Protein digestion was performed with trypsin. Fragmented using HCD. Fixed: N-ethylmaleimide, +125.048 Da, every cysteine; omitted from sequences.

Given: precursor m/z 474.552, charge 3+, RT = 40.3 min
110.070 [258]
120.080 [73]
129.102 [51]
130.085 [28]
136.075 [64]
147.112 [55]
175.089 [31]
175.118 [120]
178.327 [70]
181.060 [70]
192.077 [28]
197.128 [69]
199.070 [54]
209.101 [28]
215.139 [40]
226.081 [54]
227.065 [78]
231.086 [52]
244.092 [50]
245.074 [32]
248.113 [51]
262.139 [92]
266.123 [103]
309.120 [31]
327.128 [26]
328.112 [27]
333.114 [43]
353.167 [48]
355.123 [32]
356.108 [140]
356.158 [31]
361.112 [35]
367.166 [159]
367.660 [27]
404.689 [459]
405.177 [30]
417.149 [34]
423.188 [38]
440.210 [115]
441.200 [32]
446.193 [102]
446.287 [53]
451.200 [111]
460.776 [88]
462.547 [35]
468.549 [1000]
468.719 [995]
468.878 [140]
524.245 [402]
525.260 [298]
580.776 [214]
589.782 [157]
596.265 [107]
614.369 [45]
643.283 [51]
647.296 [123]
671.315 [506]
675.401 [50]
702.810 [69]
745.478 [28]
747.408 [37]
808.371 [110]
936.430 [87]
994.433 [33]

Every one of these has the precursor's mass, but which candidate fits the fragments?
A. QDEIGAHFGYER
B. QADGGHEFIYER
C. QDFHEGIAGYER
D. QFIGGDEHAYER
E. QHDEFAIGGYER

Best fit: A
Looking at matched b and y ions, we get 12 for A, 2 for B, 5 for C, 2 for D and 4 for E.

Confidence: 99%
Peak annotations:
m/z 175.118: y1 +R
m/z 524.245: y4 +GYE
m/z 671.315: y5 +F
m/z 808.371: y6 +H
m/z 404.689: y6++
m/z 440.210: y7++ +A
m/z 936.430: y8 +G
m/z 468.719: y8++
m/z 525.260: y9++ +I
m/z 589.782: y10++ +E
m/z 647.296: y11++ +D
m/z 244.092: b2 +QD
m/z 580.776: y10-H2O++
m/z 226.081: b2-H2O
m/z 227.065: b2-NH3
m/z 355.123: b3-H2O
m/z 356.108: b3-NH3
m/z 596.265: b6-H2O
m/z 367.166: b7-H2O++
m/z 367.660: b7-NH3++
m/z 468.549: precursor-H2O+++
m/z 468.878: precursor-NH3+++
m/z 209.101: AH internal
m/z 245.074: DE internal
m/z 266.123: GAH internal
m/z 110.070: immonium H
m/z 120.080: immonium F
m/z 136.075: immonium Y